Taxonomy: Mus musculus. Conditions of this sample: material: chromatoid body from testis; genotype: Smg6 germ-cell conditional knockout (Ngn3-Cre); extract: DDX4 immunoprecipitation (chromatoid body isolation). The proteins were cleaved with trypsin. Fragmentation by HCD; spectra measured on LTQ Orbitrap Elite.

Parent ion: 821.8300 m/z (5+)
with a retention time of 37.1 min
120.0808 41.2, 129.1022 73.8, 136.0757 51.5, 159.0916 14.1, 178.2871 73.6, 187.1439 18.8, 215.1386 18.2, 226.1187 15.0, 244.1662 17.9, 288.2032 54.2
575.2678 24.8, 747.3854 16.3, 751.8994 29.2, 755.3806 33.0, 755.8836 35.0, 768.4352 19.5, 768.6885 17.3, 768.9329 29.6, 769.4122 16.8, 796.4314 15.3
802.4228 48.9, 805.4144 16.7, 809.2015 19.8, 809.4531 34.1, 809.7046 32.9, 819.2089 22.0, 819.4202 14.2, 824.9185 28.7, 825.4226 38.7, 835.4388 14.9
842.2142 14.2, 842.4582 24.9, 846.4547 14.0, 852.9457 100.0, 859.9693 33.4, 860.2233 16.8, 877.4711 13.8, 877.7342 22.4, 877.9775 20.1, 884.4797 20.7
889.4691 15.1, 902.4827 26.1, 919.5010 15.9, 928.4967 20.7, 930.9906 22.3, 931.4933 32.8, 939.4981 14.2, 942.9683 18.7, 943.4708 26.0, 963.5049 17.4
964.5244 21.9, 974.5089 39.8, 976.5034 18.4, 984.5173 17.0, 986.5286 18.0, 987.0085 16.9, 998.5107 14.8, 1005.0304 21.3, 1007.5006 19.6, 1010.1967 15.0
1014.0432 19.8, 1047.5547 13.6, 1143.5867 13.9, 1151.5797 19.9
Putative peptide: TLKLTTPTYGDLNHLVSATMSGVTTCLRFPGQLNADLR (prob. 0.90)
PTMs: none | Molecular formula: C179H294N50O56S2 | Calculated mass: 4104.1136 Da | Precursor mass error: -0.0 ppm | Matched intensity: 35% | Bonds covered: 10 of 37 | Precursor neutral mass: 4104.114 Da | Residues whose order the peaks leave open: T1-L2, K3-V16, S17-T19, C26-D36, L37-R38
Fragment assignments:
852.9457  y15++
288.2032  y2
136.0757  Y immonium
802.4228  y14++
120.0808  F immonium
974.5089  y18++
931.4933  y17++ isotope
751.8994  y13++
902.4827  y16++
930.9906  y17++
1005.0304  b19-H2O++
884.4797  b16++
1151.5797  b22++
1014.0432  b19++
187.1439  a2
215.1386  b2
769.4122  b14-H2O++